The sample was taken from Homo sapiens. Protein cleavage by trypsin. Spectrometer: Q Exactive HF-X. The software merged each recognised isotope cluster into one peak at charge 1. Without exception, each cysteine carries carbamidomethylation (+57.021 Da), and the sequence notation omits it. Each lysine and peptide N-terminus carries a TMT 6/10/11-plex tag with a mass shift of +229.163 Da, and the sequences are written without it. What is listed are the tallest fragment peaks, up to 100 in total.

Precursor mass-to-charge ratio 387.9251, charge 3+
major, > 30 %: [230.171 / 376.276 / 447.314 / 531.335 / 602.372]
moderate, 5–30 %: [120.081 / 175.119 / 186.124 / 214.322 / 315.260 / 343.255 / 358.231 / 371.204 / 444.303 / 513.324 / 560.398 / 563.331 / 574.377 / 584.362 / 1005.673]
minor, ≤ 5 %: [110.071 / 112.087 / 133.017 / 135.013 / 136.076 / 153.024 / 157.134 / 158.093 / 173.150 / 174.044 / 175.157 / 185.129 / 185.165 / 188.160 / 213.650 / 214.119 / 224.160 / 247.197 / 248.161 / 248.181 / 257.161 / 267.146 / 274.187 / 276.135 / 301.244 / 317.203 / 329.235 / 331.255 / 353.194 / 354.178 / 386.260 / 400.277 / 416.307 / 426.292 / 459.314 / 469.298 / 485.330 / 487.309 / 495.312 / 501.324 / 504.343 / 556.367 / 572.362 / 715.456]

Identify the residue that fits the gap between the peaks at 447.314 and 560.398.
It works out to 113.084, which fits leucine or isoleucine (L/I) (residue mass 113.084).

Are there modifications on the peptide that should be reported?
No, nothing to report.

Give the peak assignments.
  376.28 y1 +K
  447.31 y2 +A
  224.16 y2++
  560.40 y3 +I
  343.26 b1 +L
  444.30 b2 +T
  531.34 b3 +S
  602.37 b4 +A
  715.46 b5 +I
  426.29 b2-H2O
  513.32 b3-H2O
  584.36 b4-H2O
  315.26 a1
  416.31 a2
  574.38 a4
  157.13 int. AI-CO
  185.13 int. AI
  230.17 tag ion

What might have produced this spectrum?
LTSAIAK (95%)

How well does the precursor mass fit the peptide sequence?
From the calculated m/z, 387.9251, an error of 0.0 ppm follows.

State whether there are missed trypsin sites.
No site was missed.